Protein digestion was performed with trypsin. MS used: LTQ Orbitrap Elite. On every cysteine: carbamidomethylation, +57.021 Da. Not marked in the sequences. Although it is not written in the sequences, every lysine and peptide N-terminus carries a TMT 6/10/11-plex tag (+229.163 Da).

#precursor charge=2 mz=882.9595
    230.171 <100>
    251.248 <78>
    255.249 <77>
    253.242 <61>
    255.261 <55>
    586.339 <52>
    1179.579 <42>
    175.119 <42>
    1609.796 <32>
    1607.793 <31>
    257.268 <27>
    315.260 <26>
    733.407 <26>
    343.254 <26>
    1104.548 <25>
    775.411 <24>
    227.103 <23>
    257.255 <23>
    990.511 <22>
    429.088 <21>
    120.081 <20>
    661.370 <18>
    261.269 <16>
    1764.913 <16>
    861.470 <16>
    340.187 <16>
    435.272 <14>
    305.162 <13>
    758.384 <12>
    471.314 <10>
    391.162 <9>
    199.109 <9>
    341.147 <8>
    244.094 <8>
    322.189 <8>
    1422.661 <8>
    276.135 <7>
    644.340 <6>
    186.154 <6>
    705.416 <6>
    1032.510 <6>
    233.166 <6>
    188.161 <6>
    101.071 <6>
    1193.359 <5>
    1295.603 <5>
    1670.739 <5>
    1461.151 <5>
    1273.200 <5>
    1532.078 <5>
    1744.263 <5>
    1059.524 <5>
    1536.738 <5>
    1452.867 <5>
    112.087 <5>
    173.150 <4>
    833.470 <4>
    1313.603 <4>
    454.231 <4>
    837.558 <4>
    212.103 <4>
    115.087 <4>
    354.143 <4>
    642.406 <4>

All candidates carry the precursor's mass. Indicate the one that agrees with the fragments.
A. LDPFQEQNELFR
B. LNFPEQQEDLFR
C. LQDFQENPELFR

C (LQDFQENPELFR).

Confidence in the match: 0.99
Assignments: immonium Q = 101.07, immonium R-NH3 = 112.09, immonium F = 120.08, y(1) = 175.12, whole tag = 230.17, y(2)-NH3 = 305.16, a(1) = 315.26, y(2) = 322.19, PEL internal = 340.19, ENP internal = 341.15, b(1) = 343.25, QDF internal = 391.16, y(3) = 435.27, NPEL internal = 454.23, b(2) = 471.31, b(3) = 586.34, y(5)-NH3 = 644.34, y(5) = 661.37, a(4) = 705.42, b(4) = 733.41, y(6)-NH3 = 758.38, y(6) = 775.41, a(5) = 833.47, b(5) = 861.47, b(6) = 990.51, y(8) = 1032.51, b(7) = 1104.55, y(9) = 1179.58, y(11) = 1422.66, precursor = 1764.91